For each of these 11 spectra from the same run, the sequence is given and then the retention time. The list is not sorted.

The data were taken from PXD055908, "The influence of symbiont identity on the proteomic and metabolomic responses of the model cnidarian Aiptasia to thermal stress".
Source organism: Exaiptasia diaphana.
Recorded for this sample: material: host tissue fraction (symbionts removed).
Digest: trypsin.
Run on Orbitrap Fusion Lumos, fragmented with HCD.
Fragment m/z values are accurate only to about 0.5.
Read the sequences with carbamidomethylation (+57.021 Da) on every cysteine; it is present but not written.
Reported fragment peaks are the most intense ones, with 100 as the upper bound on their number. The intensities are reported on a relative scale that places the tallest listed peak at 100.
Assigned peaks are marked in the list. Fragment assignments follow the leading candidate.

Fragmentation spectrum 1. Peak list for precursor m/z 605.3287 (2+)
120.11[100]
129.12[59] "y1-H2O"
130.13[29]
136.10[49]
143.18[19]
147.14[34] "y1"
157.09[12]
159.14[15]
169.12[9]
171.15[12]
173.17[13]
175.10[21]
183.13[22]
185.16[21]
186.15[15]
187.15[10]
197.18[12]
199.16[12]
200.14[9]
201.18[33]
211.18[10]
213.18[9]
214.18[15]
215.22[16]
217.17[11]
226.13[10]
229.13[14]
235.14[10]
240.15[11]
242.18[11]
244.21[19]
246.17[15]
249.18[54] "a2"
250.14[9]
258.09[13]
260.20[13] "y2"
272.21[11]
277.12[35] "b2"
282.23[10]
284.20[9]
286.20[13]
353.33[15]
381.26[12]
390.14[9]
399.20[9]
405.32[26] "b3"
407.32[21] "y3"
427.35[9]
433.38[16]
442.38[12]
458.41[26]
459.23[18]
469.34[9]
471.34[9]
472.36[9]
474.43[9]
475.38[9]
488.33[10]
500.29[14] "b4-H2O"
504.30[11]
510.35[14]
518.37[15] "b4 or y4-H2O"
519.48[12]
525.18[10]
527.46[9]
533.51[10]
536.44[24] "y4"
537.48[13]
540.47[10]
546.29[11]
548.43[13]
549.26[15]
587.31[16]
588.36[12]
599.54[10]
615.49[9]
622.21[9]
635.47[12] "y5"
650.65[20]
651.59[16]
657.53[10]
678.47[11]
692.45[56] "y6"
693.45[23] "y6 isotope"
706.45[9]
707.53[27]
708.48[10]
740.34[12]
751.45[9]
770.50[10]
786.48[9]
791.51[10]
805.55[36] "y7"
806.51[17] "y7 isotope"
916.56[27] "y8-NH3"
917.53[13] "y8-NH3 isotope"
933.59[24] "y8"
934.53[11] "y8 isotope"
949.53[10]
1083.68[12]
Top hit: FEQLGVEFIK
Confidence: secure
Eluted at 54.5 min

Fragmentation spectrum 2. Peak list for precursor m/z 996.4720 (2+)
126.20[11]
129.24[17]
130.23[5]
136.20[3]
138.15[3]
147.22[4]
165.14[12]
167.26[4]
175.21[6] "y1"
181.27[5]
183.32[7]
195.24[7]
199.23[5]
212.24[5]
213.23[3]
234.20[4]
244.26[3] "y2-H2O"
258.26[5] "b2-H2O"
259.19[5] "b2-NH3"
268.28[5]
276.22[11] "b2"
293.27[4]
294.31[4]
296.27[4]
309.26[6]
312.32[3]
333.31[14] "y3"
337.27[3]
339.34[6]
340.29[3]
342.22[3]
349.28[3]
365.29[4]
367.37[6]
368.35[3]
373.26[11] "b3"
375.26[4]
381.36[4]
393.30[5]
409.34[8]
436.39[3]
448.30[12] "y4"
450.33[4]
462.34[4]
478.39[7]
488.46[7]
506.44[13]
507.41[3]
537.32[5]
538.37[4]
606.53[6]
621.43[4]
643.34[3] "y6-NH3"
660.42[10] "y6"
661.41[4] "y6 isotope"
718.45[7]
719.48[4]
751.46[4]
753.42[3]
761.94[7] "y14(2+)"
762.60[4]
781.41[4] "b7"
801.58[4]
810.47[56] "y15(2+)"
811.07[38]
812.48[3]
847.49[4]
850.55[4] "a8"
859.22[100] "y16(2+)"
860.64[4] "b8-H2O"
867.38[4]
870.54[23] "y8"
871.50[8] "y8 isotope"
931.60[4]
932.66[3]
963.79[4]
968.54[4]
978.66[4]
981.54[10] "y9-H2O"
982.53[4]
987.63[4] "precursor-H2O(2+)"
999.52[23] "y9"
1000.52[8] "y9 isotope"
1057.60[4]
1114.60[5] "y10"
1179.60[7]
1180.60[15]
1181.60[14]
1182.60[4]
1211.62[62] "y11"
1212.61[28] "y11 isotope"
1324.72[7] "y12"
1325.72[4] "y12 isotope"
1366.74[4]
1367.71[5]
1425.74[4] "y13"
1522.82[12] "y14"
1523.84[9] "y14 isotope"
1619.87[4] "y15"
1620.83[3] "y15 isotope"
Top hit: M(ox)QPPPTLPDEPLPDDASR
Confidence: secure
Eluted at 44.8 min

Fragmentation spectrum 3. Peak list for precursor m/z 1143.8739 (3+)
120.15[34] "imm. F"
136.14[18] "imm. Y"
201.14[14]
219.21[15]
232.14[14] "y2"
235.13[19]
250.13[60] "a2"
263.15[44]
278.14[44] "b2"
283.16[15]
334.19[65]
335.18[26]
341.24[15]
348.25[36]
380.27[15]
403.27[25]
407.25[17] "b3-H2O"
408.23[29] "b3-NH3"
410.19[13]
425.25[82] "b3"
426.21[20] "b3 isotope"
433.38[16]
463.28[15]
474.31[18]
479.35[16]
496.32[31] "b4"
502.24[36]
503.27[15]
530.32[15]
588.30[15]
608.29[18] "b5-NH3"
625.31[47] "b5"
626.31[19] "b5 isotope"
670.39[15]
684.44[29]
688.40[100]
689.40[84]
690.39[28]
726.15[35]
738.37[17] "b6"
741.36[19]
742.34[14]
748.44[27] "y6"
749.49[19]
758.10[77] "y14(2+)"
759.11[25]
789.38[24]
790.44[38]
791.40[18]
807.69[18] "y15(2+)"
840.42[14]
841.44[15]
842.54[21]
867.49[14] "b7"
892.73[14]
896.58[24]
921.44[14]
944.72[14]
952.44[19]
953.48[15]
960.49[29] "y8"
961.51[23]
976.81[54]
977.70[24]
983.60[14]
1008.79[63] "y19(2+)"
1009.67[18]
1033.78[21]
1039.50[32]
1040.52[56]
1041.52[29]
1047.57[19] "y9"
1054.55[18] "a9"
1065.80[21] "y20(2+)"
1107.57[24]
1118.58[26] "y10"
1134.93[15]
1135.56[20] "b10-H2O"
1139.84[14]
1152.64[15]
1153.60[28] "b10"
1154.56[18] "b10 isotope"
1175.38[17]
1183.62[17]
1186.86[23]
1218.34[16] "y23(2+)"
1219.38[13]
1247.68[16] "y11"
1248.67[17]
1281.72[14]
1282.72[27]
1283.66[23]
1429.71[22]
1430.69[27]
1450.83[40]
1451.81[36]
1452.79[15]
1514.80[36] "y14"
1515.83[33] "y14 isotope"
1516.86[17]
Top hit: NYFAEIEQSAFNPASM(ox)VPGIEASPDKM(ox)LQGR
Confidence: secure
Eluted at 65.7 min

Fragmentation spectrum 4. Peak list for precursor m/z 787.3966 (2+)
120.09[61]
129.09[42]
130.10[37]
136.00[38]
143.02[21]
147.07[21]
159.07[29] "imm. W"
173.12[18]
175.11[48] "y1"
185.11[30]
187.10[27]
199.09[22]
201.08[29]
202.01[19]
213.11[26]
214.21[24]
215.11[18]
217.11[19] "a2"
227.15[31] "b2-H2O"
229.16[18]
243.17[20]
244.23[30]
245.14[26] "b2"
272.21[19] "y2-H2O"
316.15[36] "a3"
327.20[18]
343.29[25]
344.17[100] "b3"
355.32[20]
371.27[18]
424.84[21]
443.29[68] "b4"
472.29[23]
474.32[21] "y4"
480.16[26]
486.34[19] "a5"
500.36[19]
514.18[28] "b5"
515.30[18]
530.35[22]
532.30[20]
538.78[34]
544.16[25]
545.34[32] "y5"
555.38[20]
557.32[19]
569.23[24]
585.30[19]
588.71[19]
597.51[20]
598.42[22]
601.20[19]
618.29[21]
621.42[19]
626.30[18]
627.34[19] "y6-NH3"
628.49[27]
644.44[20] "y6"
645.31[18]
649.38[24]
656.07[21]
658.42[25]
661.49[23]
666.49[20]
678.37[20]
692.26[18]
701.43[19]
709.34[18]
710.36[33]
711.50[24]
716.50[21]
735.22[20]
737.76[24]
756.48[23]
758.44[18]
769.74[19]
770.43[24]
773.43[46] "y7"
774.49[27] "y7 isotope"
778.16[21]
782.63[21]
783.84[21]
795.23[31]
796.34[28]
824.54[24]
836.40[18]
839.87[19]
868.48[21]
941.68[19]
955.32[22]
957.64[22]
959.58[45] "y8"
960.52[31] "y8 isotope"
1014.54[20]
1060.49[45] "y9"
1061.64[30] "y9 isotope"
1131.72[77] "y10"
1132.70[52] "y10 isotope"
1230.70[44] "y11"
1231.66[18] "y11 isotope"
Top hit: (ac)-SDVVATWEVALADR
Confidence: secure
Eluted at 82.4 min

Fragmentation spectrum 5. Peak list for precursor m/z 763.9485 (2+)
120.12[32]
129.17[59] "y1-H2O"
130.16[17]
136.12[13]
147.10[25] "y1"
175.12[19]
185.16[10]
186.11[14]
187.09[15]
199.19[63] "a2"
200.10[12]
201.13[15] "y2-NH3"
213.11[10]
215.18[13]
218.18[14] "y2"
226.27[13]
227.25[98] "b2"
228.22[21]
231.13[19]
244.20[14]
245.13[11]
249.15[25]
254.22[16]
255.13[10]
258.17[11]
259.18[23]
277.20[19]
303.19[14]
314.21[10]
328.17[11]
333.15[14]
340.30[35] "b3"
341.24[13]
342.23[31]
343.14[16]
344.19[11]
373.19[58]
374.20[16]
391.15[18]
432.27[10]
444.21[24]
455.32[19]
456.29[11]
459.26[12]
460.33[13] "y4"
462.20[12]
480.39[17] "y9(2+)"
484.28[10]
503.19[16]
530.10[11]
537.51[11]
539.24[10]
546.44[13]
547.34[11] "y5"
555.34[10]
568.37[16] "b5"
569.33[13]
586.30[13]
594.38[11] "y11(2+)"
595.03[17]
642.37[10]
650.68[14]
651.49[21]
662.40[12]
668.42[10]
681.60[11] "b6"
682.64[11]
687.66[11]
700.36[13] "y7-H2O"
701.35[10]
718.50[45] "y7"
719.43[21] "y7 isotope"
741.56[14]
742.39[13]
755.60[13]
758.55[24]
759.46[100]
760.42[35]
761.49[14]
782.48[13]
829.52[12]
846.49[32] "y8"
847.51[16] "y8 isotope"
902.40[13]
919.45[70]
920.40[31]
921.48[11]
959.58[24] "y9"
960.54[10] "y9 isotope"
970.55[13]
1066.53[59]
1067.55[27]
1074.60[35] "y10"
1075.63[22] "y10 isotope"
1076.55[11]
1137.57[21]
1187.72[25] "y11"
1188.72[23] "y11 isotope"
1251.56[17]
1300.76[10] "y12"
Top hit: LLILDLKGNSNQAK
Confidence: secure
Eluted at 38.8 min

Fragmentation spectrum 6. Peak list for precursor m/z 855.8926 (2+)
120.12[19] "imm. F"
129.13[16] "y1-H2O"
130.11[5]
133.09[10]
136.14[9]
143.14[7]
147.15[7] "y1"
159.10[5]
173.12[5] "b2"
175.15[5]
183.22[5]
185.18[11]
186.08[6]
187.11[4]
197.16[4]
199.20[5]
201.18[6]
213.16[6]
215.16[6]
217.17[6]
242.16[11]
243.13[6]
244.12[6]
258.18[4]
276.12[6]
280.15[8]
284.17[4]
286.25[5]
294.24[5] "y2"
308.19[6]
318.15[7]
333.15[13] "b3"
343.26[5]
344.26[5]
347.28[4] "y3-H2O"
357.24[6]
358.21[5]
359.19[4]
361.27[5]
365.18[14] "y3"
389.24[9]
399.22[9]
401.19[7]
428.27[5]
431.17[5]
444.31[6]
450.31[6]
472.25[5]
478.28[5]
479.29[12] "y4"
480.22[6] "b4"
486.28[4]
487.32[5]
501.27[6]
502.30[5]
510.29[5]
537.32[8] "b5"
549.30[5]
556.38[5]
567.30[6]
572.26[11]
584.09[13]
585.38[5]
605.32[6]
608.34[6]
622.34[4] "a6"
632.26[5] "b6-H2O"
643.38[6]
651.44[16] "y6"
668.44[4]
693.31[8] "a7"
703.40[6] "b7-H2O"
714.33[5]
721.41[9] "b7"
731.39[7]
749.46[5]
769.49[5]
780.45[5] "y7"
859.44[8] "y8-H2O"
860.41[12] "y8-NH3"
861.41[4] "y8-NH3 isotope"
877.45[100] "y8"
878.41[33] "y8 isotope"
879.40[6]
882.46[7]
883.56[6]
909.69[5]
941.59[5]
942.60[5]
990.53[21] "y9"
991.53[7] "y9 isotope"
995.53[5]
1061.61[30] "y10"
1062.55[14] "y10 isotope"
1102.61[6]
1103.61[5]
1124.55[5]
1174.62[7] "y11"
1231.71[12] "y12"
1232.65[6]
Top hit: GDCFGIAIPEGDNAFK
Confidence: secure
Eluted at 60.8 min

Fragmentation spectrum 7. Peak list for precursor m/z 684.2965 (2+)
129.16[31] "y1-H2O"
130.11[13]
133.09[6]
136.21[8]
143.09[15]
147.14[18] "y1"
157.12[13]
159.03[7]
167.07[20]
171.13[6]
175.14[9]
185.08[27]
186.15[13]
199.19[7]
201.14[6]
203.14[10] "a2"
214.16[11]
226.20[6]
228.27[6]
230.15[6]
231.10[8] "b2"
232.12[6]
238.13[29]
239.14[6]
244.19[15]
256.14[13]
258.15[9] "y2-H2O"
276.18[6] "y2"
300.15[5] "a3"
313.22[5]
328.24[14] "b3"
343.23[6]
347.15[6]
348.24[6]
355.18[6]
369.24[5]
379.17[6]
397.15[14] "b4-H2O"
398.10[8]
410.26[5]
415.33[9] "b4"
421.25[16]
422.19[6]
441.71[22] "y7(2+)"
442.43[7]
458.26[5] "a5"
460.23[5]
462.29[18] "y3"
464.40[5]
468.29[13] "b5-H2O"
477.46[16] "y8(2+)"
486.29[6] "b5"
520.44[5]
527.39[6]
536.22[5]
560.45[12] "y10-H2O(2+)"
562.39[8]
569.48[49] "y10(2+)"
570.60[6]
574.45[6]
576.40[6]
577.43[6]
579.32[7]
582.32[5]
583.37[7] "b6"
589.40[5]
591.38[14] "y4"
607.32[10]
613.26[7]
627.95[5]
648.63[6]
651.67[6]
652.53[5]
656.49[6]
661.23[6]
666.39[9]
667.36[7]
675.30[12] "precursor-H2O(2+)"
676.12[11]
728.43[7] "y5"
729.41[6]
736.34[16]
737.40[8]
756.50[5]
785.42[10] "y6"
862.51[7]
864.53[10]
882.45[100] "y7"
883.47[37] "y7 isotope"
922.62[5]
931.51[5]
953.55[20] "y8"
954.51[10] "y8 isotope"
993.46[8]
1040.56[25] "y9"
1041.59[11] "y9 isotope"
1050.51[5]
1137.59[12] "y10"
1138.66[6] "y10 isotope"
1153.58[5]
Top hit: DDPSAPGHEWEK
Confidence: secure
Eluted at 19.9 min

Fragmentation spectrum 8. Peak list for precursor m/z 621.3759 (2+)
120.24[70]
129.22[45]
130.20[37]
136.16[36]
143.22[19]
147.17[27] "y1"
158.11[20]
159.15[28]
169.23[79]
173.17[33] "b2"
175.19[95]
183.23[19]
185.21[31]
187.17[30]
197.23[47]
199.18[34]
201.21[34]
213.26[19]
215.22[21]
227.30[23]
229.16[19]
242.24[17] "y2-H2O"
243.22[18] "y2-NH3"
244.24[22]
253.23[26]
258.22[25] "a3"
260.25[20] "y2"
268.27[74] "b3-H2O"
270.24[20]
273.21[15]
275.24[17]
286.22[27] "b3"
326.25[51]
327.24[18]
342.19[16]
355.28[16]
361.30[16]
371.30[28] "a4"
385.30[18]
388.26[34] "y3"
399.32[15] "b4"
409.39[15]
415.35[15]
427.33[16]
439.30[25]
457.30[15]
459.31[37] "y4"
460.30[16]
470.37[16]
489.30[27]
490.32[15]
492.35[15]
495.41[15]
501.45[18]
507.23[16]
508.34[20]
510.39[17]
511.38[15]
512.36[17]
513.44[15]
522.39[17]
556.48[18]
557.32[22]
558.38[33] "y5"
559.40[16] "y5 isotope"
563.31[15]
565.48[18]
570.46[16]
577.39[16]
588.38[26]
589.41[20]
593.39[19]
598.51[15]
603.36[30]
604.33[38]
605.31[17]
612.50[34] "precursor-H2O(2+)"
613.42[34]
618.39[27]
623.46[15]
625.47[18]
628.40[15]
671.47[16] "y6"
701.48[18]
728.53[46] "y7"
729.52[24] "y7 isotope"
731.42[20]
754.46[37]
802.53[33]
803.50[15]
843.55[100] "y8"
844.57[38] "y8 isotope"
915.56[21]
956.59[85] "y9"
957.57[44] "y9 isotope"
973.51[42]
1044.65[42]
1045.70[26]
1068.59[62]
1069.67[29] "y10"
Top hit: ATILDGLVAQLK
Confidence: secure
Eluted at 67.4 min

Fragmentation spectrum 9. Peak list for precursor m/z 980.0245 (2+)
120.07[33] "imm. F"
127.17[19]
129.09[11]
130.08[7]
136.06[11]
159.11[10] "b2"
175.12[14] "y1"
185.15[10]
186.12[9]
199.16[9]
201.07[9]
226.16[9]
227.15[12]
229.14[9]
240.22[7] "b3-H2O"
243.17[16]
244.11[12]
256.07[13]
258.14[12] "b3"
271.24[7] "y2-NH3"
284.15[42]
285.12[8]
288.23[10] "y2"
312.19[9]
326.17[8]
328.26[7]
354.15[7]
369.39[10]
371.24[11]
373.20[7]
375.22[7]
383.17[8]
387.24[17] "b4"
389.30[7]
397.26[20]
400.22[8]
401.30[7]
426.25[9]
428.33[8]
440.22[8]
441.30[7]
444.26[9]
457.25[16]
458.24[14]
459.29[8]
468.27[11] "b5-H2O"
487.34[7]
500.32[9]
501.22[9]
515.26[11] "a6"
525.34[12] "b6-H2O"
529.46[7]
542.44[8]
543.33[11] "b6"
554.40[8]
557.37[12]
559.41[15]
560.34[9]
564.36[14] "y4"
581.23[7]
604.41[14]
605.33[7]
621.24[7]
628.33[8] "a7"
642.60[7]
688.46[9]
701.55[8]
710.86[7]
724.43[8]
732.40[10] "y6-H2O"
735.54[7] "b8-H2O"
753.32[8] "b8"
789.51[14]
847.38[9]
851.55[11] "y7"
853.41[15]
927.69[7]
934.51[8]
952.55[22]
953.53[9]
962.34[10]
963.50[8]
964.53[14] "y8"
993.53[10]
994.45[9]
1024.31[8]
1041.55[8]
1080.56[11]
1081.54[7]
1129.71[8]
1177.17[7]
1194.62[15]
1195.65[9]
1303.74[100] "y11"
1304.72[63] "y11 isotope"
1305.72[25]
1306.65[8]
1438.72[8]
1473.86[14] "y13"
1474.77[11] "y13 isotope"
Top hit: TGVEVGIPELLTADEFLR
Confidence: secure
Eluted at 78.8 min

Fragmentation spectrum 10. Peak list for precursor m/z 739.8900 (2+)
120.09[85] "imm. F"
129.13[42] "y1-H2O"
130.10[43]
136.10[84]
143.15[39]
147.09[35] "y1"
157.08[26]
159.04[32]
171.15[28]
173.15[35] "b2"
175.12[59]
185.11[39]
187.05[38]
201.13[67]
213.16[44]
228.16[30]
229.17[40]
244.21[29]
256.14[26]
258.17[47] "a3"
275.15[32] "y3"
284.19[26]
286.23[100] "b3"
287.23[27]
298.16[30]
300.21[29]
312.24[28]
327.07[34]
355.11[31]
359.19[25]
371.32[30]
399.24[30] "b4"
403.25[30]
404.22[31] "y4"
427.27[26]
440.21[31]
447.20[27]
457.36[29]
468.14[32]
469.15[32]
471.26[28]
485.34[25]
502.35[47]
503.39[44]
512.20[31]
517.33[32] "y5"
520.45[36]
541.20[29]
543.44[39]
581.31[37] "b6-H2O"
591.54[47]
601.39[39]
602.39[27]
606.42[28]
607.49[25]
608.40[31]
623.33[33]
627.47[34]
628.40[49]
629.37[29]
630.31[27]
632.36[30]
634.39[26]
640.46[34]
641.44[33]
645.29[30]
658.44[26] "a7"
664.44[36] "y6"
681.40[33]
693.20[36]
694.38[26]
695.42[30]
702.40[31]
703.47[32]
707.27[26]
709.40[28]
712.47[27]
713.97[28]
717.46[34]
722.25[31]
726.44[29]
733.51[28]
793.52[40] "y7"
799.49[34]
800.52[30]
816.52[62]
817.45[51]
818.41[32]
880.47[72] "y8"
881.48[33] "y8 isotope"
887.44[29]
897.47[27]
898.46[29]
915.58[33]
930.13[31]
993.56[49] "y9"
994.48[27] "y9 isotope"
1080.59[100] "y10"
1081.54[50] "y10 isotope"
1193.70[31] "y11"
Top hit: DGLLSLSEFLEGAK
Confidence: secure
Eluted at 79.8 min

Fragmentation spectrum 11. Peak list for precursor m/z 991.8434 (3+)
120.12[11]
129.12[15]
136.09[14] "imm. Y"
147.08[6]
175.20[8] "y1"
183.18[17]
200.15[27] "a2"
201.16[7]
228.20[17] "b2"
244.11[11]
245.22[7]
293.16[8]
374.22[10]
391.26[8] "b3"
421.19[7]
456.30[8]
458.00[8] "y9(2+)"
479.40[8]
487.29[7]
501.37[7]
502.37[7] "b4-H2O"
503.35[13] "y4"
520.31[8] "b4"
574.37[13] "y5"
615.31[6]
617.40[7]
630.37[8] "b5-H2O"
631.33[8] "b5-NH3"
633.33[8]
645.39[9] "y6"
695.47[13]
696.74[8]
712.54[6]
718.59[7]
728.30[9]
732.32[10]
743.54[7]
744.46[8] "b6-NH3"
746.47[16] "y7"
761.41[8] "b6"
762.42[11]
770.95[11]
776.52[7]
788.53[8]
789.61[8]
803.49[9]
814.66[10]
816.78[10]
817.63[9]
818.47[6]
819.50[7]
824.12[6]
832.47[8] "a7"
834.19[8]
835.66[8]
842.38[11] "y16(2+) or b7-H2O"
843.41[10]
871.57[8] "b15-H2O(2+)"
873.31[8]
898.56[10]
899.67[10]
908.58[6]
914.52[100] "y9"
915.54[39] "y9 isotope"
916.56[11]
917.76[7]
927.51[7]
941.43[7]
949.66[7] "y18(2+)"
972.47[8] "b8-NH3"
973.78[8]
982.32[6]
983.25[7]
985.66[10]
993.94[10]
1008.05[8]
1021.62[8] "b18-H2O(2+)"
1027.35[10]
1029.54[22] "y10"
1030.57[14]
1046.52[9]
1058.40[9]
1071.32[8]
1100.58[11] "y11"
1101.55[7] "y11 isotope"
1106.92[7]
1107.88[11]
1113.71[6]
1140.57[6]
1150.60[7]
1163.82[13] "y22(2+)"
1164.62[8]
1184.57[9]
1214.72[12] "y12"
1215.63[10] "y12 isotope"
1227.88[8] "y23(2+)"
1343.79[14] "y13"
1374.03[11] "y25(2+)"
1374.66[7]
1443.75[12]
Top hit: QVYEQIVESVDKLVENADPATAASLQR
Confidence: secure
Eluted at 79.9 min